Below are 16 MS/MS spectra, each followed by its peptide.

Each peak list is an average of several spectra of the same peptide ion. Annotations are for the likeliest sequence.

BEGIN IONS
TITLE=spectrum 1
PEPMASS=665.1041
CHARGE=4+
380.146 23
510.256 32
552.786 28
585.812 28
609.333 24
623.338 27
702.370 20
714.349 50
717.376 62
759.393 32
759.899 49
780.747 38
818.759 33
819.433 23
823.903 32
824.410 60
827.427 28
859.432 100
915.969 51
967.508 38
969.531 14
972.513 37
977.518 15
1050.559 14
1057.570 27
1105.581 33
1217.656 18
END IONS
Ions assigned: [(717.38, "y6"), (967.51, "y8"), (552.79, "y9++"), (1217.66, "y10"), (609.33, "y10++"), (702.37, "y11++"), (759.39, "y12++"), (823.90, "y13++"), (859.43, "y14++"), (915.97, "y15++"), (972.51, "y16++"), (1057.57, "y18++"), (714.35, "b8"), (827.43, "b9"), (759.90, "y12++ M+1"), (824.41, "y13++ M+1")]
Shortlist: {"GFGGPQGLLIAENWIHHIATELQR": 0.90}
Chemical formula: C121H185N35O33; Calculated monoisotopic mass: 2656.3874 Da

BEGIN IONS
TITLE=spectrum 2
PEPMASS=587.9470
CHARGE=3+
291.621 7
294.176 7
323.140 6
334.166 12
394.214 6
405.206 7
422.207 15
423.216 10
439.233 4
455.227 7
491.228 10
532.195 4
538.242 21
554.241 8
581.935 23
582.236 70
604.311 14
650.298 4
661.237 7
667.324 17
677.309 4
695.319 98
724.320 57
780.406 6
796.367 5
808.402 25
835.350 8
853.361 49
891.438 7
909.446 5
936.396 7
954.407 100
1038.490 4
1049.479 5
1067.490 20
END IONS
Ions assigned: [(294.18, "y2"), (423.22, "y3"), (538.24, "y4"), (724.32, "y5"), (853.36, "y6"), (954.41, "y7"), (1067.49, "y8"), (323.14, "b4"), (422.21, "b5"), (582.24, "b6"), (291.62, "b6++"), (695.32, "b7"), (808.40, "b8"), (909.45, "b9"), (455.23, "b9++"), (1038.49, "b10"), (405.21, "y3-H2O"), (835.35, "y6-H2O"), (936.40, "y7-H2O"), (1049.48, "y8-H2O"), (677.31, "b7-H2O"), (891.44, "b9-H2O"), (394.21, "a5"), (554.24, "a6"), (667.32, "a7"), (780.41, "a8"), (581.94, "parent-H2O+++"), (532.20, "internal TEWD")]
Shortlist: {"GAHGVC[Carbamidomethyl]ILTEWDEFK": 0.99}
Chemical formula: C79H116N20O24S; Calculated monoisotopic mass: 1760.8192 Da

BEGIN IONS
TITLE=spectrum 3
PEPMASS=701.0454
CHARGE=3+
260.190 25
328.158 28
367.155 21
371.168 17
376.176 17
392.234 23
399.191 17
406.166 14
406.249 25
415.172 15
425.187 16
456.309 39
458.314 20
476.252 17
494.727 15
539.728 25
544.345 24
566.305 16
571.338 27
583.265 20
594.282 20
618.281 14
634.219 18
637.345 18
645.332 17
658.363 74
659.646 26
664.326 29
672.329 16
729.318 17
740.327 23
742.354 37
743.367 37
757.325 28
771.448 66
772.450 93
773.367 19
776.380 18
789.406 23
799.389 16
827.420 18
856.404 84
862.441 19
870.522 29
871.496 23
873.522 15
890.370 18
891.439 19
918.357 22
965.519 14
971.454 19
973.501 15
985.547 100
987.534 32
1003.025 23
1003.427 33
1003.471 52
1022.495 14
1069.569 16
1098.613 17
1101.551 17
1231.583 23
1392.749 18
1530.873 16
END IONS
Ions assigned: [(260.19, "y2"), (456.31, "y4"), (571.34, "y5"), (658.36, "y6"), (771.45, "y7"), (870.52, "y8"), (985.55, "y9"), (1098.61, "y10"), (594.28, "b7"), (757.33, "b8"), (856.40, "b9"), (1003.47, "b10"), (1231.58, "b12"), (367.16, "internal PPGD"), (376.18, "internal FID")]
Shortlist: {"GGPPGDLYVFIDVLSDPVLK": 0.99}
Chemical formula: C99H153N21O29; Calculated monoisotopic mass: 2100.1143 Da

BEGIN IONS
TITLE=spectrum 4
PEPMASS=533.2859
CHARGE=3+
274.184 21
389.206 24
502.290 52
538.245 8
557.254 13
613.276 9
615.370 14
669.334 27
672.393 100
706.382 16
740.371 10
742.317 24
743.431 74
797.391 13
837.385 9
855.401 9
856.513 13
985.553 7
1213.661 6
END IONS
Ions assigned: [(274.18, "y2"), (389.21, "y3"), (502.29, "y4"), (615.37, "y5"), (672.39, "y6"), (743.43, "y7"), (856.51, "y8"), (985.55, "y9"), (1213.66, "y11"), (706.38, "y13++"), (613.28, "b6"), (742.32, "b7"), (855.40, "b8"), (837.39, "b8-H2O"), (669.33, "internal PTVEEL")]
Shortlist: {"GEPTVEELAGLLDVR": 0.99}
Chemical formula: C69H116N18O25; Calculated monoisotopic mass: 1596.8359 Da

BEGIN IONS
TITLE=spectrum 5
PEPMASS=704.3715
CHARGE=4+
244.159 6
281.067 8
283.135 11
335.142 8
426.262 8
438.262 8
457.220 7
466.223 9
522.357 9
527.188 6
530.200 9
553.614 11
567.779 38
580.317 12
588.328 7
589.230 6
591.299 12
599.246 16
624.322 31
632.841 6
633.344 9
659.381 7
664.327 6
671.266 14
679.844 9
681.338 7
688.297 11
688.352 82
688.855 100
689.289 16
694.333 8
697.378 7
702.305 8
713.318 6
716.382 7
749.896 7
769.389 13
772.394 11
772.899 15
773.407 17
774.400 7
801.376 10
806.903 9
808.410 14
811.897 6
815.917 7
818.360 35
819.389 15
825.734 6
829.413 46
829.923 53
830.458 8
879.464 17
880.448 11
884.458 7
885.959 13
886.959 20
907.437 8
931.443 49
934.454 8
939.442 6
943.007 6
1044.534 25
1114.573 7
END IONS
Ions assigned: [(244.16, "y2"), (818.36, "y7"), (931.44, "y8"), (466.22, "y8++"), (1044.53, "y9"), (769.39, "b7"), (567.78, "b10++"), (624.32, "b11++"), (688.35, "b12++"), (772.39, "b14++"), (829.41, "b15++"), (885.96, "b16++"), (457.22, "y8-H2O++"), (679.84, "b12-NH3++"), (283.14, "internal PAN"), (688.86, "b12++ M+1"), (772.90, "b14++ M+1"), (773.41, "b14++ M+2"), (829.92, "b15++ M+1")]
Shortlist: {"GMDRPIVHLDLQPANILLDDNMVPK": 0.90}
Chemical formula: C123H204N34O37S2; Calculated monoisotopic mass: 2813.4568 Da

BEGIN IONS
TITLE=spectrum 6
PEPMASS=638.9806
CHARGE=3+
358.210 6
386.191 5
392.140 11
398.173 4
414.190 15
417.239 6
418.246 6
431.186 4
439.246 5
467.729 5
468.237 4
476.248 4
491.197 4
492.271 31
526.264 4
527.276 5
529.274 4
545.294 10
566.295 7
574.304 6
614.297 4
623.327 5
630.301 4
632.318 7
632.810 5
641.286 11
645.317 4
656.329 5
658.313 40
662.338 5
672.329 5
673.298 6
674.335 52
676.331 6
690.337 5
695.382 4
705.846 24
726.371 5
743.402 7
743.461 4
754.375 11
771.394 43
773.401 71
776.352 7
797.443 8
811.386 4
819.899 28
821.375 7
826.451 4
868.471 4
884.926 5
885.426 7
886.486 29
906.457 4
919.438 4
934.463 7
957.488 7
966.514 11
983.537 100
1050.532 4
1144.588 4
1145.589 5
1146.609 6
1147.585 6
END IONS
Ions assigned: [(797.44, "y6"), (632.32, "y10++"), (705.85, "y11++"), (819.90, "y13++"), (392.14, "b3"), (811.39, "y13-NH3++"), (632.81, "y10++ M+1")]
Shortlist: {"FEDIFDVDHFINYLK": 0.90}
Chemical formula: C92H127N19O26; Calculated monoisotopic mass: 1913.9200 Da

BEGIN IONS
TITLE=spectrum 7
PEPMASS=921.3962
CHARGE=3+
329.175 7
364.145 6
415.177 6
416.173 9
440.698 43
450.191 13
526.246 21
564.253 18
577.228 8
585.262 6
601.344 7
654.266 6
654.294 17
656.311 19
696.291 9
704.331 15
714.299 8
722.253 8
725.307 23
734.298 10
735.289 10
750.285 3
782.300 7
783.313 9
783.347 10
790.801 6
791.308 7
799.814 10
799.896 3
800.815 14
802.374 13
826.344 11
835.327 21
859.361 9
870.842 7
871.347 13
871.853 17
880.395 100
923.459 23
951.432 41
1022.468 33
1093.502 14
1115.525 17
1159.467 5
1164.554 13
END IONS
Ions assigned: [(526.25, "y4"), (654.29, "y6"), (783.35, "y7"), (880.40, "y8"), (440.70, "y8++"), (951.43, "y9"), (1022.47, "y10"), (1093.50, "y11"), (1164.55, "y12"), (450.19, "b5"), (714.30, "b7"), (696.29, "b7-H2O"), (859.36, "b8-H2O"), (1159.47, "b11-H2O"), (364.15, "internal YEA")]
Shortlist: {"GFSGTYTYNGEEYEAAAAPEGASYEK": 0.90}
Chemical formula: C122H168N28O46; Calculated monoisotopic mass: 2761.1668 Da

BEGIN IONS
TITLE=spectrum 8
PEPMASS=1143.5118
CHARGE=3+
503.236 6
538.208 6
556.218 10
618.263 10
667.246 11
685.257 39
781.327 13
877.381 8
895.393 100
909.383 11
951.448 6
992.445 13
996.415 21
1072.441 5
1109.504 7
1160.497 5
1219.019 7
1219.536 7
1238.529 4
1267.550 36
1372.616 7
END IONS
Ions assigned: [(503.24, "y5"), (618.26, "y6"), (781.33, "y7"), (909.38, "y8"), (996.42, "y9"), (1109.50, "y10"), (1238.53, "y11"), (1072.44, "y19++"), (1219.02, "y22++"), (1267.55, "y23++"), (1372.62, "y25++"), (556.22, "b5"), (685.26, "b6"), (895.39, "b8"), (992.45, "b9"), (538.21, "b5-H2O"), (667.25, "b6-H2O"), (877.38, "b8-H2O"), (1219.54, "y22++ M+1")]
Shortlist: {"EEPEAEPLPPPVQM[Oxidation]GEVSEEELSQYDGSDPK": 0.90}
Chemical formula: C146H222N34O59S; Calculated monoisotopic mass: 3427.5137 Da

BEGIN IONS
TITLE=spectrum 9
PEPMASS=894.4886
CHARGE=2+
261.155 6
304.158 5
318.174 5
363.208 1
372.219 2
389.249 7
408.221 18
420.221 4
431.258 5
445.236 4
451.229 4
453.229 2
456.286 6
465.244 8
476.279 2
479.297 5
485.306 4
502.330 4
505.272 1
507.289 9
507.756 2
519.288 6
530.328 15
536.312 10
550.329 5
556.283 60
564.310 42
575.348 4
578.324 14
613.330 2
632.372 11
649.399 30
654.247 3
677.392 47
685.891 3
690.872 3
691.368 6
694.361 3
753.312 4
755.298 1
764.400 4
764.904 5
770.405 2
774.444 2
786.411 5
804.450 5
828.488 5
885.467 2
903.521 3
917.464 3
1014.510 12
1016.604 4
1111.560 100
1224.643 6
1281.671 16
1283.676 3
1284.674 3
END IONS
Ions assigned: [(456.29, "y4"), (786.41, "y7"), (917.46, "y8"), (1014.51, "y9"), (507.76, "y9++"), (1111.56, "y10"), (556.28, "y10++"), (1224.64, "y11"), (1281.67, "y12"), (690.87, "y13++"), (764.40, "y14++"), (261.16, "b2"), (408.22, "b3"), (507.29, "b4"), (564.31, "b5"), (677.39, "b6"), (774.44, "b7"), (479.30, "a4"), (536.31, "a5"), (649.40, "a6"), (885.47, "parent-H2O++"), (304.16, "internal FVG"), (764.90, "y14++ M+1")]
Shortlist: {"FIFVGLPPMGC[Carbamidomethyl]LPIAR": 0.99}
Chemical formula: C85H134N20O18S2; Calculated monoisotopic mass: 1786.9626 Da

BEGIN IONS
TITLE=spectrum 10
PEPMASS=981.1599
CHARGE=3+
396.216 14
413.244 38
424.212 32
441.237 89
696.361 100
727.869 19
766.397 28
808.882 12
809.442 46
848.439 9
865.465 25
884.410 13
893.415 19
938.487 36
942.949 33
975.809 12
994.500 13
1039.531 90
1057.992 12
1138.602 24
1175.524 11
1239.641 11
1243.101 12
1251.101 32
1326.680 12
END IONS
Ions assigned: [(696.36, "y6"), (809.44, "y7"), (938.49, "y8"), (1039.53, "y9"), (1138.60, "y10"), (1239.64, "y11"), (1326.68, "y12"), (727.87, "y13++"), (1251.10, "y22++"), (441.24, "b5"), (766.40, "b8"), (865.47, "b9"), (994.50, "b10"), (396.22, "y7-H2O++"), (424.21, "b5-NH3"), (848.44, "b9-NH3"), (413.24, "a5")]
Shortlist: {"GLNGVPDIVEC[Carbamidomethyl]SFVQSTVTELPFFASK": 0.90}
Chemical formula: C133H205N31O42S; Calculated monoisotopic mass: 2940.4579 Da

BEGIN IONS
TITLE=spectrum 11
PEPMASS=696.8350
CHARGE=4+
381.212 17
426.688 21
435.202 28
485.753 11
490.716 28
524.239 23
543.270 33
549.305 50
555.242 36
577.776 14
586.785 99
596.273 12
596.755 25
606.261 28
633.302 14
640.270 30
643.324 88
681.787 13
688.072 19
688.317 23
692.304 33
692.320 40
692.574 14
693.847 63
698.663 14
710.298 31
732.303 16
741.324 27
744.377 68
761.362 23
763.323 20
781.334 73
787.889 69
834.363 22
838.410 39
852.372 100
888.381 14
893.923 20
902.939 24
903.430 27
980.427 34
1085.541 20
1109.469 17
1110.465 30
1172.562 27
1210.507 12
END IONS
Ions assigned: [(381.21, "y3"), (549.31, "y5"), (485.75, "y9++"), (1085.54, "y10"), (543.27, "y10++"), (1172.56, "y11"), (586.79, "y11++"), (643.32, "y12++"), (693.85, "y13++"), (744.38, "y14++"), (787.89, "y15++"), (838.41, "y16++"), (902.94, "y17++"), (524.24, "b5"), (710.30, "b7"), (781.33, "b8"), (852.37, "b9"), (426.69, "b9++"), (980.43, "b10"), (490.72, "b10++"), (1109.47, "b11"), (555.24, "b11++"), (1210.51, "b12"), (834.36, "b25+++"), (577.78, "y11-H2O++"), (893.92, "y17-H2O++"), (763.32, "b8-H2O"), (596.76, "b12-H2O++"), (640.27, "b13-H2O++"), (741.32, "b15-H2O++"), (692.57, "parent-NH3++++"), (903.43, "y17++ M+1")]
Shortlist: {"EVSHAADAAQETSTTISN[Deamidated]GNLHPAPHK": 0.98}
Chemical formula: C116H182N36O44; Calculated monoisotopic mass: 2783.3111 Da

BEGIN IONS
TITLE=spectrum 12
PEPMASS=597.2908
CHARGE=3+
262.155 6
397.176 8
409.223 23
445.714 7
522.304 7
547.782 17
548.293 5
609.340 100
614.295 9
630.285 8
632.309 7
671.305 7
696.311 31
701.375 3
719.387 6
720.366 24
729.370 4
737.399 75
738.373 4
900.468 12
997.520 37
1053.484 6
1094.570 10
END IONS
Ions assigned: [(262.16, "y2"), (409.22, "y3"), (522.30, "y4"), (609.34, "y5"), (737.40, "y6"), (900.47, "y7"), (997.52, "y8"), (1094.57, "y9"), (547.78, "y9++"), (696.31, "b6"), (397.18, "b7++"), (445.71, "b8++"), (1053.48, "b9"), (719.39, "y6-H2O"), (720.37, "y6-NH3"), (632.31, "b6-CH4SO"), (729.37, "b7-CH4SO")]
Shortlist: {"GAM[Oxidation]EKYPPYQSIFSR": 0.99}
Chemical formula: C81H120N20O24S; Calculated monoisotopic mass: 1788.8505 Da

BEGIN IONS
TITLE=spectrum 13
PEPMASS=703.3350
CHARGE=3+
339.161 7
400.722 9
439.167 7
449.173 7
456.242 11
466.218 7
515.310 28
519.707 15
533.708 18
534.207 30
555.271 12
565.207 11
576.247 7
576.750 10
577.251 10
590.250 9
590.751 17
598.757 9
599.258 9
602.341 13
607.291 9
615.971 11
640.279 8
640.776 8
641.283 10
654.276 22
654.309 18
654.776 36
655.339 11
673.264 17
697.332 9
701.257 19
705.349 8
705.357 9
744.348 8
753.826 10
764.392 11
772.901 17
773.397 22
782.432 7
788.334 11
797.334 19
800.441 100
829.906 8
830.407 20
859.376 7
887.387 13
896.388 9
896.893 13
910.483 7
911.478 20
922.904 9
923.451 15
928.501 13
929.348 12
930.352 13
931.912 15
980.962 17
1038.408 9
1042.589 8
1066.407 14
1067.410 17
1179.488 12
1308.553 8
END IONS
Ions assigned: [(515.31, "y5"), (602.34, "y6"), (800.44, "y8"), (400.72, "y8++"), (1042.59, "y10"), (772.90, "y14++"), (830.41, "y15++"), (923.45, "y16++"), (615.97, "y16+++"), (980.96, "y17++"), (654.31, "y17+++"), (449.17, "b3"), (701.26, "b5"), (929.35, "b7"), (1066.41, "b8"), (533.71, "b8++"), (1179.49, "b9"), (590.25, "b9++"), (1308.55, "b10"), (654.78, "b10++"), (753.83, "b12++"), (797.33, "b13++"), (896.39, "b15++"), (931.91, "b16++"), (782.43, "y8-H2O"), (911.48, "y9-H2O"), (456.24, "y9-H2O++"), (764.39, "y14-NH3++"), (788.33, "b13-H2O++"), (887.39, "b15-H2O++"), (922.90, "b16-H2O++"), (673.26, "a5"), (1038.41, "a8"), (697.33, "parent-H2O+++"), (439.17, "internal WDH"), (555.27, "internal PTSPTA"), (773.40, "y14++ M+1"), (896.89, "b15++ M+1"), (930.35, "b7 M+1"), (1067.41, "b8 M+1")]
Shortlist: {"FDWDHPMHLQ[Deamidated]PTSPTAVK": 0.99}
Chemical formula: C96H138N24O28S; Calculated monoisotopic mass: 2106.9833 Da

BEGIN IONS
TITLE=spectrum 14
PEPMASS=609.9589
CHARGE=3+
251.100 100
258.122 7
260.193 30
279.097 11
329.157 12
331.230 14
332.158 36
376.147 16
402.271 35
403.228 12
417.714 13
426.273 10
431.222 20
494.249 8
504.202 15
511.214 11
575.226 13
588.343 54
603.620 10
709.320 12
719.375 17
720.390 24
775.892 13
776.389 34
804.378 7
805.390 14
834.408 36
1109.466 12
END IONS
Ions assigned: [(260.19, "y2"), (331.23, "y3"), (402.27, "y4"), (588.34, "y5"), (719.38, "y6"), (834.41, "y7"), (417.71, "y7++"), (279.10, "b2"), (376.15, "b3"), (709.32, "b6"), (1109.47, "b10"), (494.25, "y9-NH3++"), (251.10, "a2"), (258.12, "internal WA"), (329.16, "internal WAA"), (332.16, "internal PYA"), (431.22, "internal PYAV")]
Shortlist: {"DYPYAVDGLDMWAAIK": 0.99}
Chemical formula: C85H122N18O25S; Calculated monoisotopic mass: 1826.8549 Da

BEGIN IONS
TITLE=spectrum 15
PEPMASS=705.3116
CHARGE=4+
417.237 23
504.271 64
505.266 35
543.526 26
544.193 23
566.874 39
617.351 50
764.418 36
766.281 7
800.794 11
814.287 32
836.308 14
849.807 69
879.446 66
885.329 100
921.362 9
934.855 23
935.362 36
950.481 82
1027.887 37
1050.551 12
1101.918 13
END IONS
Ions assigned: [(417.24, "y5"), (504.27, "y6"), (617.35, "y7"), (764.42, "y8"), (879.45, "y9"), (950.48, "y10"), (766.28, "b6"), (814.29, "b14++"), (849.81, "b15++"), (566.87, "b15+++"), (885.33, "b16++"), (934.86, "b17++"), (1027.89, "b19++"), (505.27, "y6 M+1"), (935.36, "b17++ M+1")]
Shortlist: {"GC[Carbamidomethyl]HHHHDHDHDNGAAAVADFLSGAAAK": 0.90}
Chemical formula: C117H168N42O39S; Calculated monoisotopic mass: 2817.2175 Da

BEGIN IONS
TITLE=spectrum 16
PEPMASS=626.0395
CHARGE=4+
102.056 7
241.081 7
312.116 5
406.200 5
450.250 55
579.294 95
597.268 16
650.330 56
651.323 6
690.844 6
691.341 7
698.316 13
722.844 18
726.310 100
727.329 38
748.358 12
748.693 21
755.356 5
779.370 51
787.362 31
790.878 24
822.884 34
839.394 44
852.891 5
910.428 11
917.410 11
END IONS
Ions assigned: [(450.25, "y3"), (579.29, "y4"), (650.33, "y5"), (779.37, "y6"), (722.84, "y11++"), (787.36, "y12++"), (822.88, "y13++"), (748.36, "y18+++"), (690.84, "y11-CH4SO++"), (755.36, "y12-CH4SO++"), (790.88, "y13-CH4SO++"), (241.08, "b2-H2O"), (597.27, "b5-H2O"), (726.31, "b6-H2O"), (839.39, "b7-H2O"), (910.43, "b8-H2O"), (852.89, "b14-H2O++"), (917.41, "b15-H2O++"), (102.06, "a1"), (651.32, "y5 M+1"), (691.34, "y11-CH4SO++ M+1"), (748.69, "y18+++ M+1")]
Shortlist: {"EEAEREIAEYRAQM[Oxidation]EAEFQR": 0.90}
Chemical formula: C104H161N31O39S; Calculated monoisotopic mass: 2500.1289 Da

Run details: The biological source of the sample is Zea mays. These are CID spectra.